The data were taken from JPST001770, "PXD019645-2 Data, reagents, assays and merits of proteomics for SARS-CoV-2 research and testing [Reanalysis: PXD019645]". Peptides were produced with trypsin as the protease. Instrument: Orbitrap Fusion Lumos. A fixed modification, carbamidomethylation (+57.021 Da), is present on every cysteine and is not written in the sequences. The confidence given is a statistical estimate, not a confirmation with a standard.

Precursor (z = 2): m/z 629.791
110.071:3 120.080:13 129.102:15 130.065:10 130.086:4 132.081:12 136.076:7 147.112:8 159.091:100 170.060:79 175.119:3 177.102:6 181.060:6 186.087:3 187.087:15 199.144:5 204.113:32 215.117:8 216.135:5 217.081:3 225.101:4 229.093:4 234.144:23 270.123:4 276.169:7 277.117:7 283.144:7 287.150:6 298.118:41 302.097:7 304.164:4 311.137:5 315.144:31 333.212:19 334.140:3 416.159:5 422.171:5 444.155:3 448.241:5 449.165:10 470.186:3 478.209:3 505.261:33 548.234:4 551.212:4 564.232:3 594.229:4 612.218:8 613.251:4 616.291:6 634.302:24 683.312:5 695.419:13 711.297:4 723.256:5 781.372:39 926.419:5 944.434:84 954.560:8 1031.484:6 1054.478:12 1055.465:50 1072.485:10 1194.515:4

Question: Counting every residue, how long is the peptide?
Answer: 10 residues.

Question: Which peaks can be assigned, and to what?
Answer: 120.080 F immonium; 129.102 y1-H2O; 130.086 y1-NH3; 136.076 Y immonium; 147.112 y1; 159.091 W immonium; 216.135 y2-H2O; 234.144 y2; 277.117 int. FE; 283.144 int. YF-CO; 287.150 a2; 298.118 b2-NH3; 302.097 int. EGD; 311.137 int. YF; 315.144 b2; 333.212 y3; 334.140 int. FEG; 448.241 y4; 449.165 int. FEGD; 478.209 b3; 505.261 y5; 616.291 y6-H2O; 634.302 y6; 781.372 y7; 926.419 y8-H2O; 944.434 y8; 1054.478 y9-H2O; 1055.465 y9-NH3; 1072.485 y9

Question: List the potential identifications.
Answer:
* WQYFEGDVSK: 99%